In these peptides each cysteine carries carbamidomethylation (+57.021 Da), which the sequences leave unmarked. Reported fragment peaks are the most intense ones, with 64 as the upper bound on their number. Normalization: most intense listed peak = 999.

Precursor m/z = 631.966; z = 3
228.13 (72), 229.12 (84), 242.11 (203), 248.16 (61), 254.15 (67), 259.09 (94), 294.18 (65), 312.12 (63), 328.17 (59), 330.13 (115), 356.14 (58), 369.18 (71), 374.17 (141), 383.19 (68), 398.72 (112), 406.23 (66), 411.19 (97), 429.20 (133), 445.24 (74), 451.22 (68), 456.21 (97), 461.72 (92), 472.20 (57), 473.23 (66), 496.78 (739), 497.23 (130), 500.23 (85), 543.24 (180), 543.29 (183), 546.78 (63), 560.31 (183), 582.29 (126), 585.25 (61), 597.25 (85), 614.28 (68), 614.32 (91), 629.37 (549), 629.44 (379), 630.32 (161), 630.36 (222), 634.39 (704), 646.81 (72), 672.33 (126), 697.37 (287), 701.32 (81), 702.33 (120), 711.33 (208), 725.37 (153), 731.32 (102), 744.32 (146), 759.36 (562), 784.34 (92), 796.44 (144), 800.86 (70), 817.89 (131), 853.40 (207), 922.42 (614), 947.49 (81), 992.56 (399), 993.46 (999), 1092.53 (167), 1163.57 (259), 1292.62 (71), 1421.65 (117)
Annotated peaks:
248.16	y2 +TK
406.23	y4 +SA
543.29	y5 +H
672.33	y6 +E
759.36	y7 +S
922.42	y8 +Y
461.72	y8++
993.46	y9 +A
497.23	y9++
1092.53	y10 +V
546.78	y10++
1163.57	y11 +A
582.29	y11++
1292.62	y12 +E
646.81	y12++
1421.65	y13 +E
711.33	y13++
817.89	y15++ +NV
853.40	y16++ +A
374.17	b4
473.23	b5 +V
731.32	b7 +EE
702.33	y13-H2O++
242.11	b3-H2O
456.21	b5-NH3
585.25	b6-NH3
784.34	b8-H2O
445.24	a5
259.09	internal EE
330.13	internal EEA
429.20	internal VEEA
472.20	internal NVEE
Rank 1: TSANVEEAVAYSEHSATK (0.99)
Theoretical neutral mass: 1892.8752 Da; Matched intensity: 50%; Backbone bonds with an ion: 14 of 17; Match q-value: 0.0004; Measured neutral mass: 1892.876 Da; Peptide ends: one end was not made by the enzyme

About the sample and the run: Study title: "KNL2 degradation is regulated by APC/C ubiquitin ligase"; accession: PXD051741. Taxon: Arabidopsis thaliana. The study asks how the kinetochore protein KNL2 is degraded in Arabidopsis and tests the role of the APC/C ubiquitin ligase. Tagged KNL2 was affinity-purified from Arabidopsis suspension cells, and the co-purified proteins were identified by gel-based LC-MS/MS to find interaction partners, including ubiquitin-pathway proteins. Recorded for this sample: extract: IgG bead affinity purification, in-gel tryptic digest. Cleavage enzyme: trypsin. Spectra from maXis.